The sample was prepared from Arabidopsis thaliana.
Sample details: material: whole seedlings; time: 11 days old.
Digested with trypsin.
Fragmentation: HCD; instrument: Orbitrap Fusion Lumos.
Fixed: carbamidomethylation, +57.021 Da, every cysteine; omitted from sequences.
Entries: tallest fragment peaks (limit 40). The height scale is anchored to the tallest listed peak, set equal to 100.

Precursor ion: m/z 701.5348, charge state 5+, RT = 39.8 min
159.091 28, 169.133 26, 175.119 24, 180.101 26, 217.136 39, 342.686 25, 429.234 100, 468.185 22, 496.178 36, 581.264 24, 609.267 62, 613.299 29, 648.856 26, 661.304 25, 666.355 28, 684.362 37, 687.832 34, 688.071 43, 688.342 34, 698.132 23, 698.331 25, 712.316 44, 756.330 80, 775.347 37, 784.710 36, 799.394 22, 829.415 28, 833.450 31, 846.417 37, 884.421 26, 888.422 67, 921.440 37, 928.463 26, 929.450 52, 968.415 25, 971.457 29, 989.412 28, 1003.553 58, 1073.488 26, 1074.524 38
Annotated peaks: 684.362 -> y6+, 342.686 -> y6++, 799.394 -> y7+ +D, 712.316 -> y12++, 784.710 -> y21+++, 884.421 -> y24+++ +DAI, 496.178 -> b4+, 609.267 -> b5+ +L, 756.330 -> b6+ +F, 968.415 -> b8+ +PD, 666.355 -> y6-H2O+, 468.185 -> a4+, 581.264 -> a5+, 698.132 -> prec-NH3^5, 159.091 -> W immonium, 698.331 -> prec-NH3^5 isotope
Possible identities: {"DENHLFPDAIGHHIQGVTVHDGEWDSHEAIK": "fairly confident, 90%"}
Explained intensity: 38%; Cleavages seen: 9 of 30; Taxon: Arabidopsis thaliana; Observed mass: 3502.638 Da